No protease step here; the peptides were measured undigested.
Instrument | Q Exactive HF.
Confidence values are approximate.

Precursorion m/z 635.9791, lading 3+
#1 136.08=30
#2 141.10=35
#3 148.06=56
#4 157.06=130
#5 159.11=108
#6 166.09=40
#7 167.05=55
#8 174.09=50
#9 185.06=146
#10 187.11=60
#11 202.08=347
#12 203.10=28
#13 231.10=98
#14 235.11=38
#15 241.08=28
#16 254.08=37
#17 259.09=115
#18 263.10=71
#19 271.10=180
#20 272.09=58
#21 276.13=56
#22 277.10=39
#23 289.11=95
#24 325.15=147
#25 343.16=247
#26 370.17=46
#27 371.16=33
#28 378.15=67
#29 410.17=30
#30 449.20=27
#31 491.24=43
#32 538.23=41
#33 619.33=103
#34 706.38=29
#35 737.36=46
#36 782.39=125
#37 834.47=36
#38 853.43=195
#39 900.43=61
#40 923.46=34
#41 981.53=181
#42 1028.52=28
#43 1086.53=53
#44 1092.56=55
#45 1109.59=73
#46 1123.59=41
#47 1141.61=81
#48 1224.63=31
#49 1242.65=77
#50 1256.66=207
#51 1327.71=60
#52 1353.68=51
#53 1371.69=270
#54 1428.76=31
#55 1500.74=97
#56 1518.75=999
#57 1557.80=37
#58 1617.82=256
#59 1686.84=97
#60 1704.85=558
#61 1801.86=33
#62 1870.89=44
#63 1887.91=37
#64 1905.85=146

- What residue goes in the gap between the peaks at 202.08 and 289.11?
  gap=87.03; residue=serine (S); residue mass=87.03

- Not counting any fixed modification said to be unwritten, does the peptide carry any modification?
  None to report.

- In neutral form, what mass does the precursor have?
  Computed: 1904.915 Da. Method: (m/z − 1.00728) × 3.

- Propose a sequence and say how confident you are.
  SNSVFDFQKAYKLTEE
Probability correct: 0.99
Next best: nothing close

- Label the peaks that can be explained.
  y1 = 148.06; y2 = 277.10; y3 = 378.15; y4 = 491.24; y5 = 619.33; y6 = 782.39; y7 = 853.43; y8 = 981.53; y9 = 1109.59; y10 = 1256.66; y11 = 1371.69; y12 = 1518.75; y13 = 1617.82; y14 = 1704.85; b2 = 202.08; b3 = 289.11; y2-18 = 259.09; y9-17 = 1092.56; y11-18 = 1353.68; y12-18 = 1500.74; y14-18 = 1686.84; y15-17 = 1801.86; b2-17 = 185.06; b3-18 = 271.10; b3-17 = 272.09; b4-18 = 370.17; b4-17 = 371.16; a2 = 174.09; internal SV-28 = 159.11; internal SV = 187.11; internal TE-28 = 203.10; internal TE = 231.10; internal AY = 235.11; internal FD = 263.10; internal FQ = 276.13; internal FDF = 410.17; internal SVFD = 449.20; internal FDFQ = 538.23; imm(Y) = 136.08

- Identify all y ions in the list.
  y1, y2, y3, y4, y5, y6, y7, y8, y9, y10, y11, y12, y13 and y14.

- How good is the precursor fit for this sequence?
  Error in ppm: -0.1 (calculated m/z 635.9791).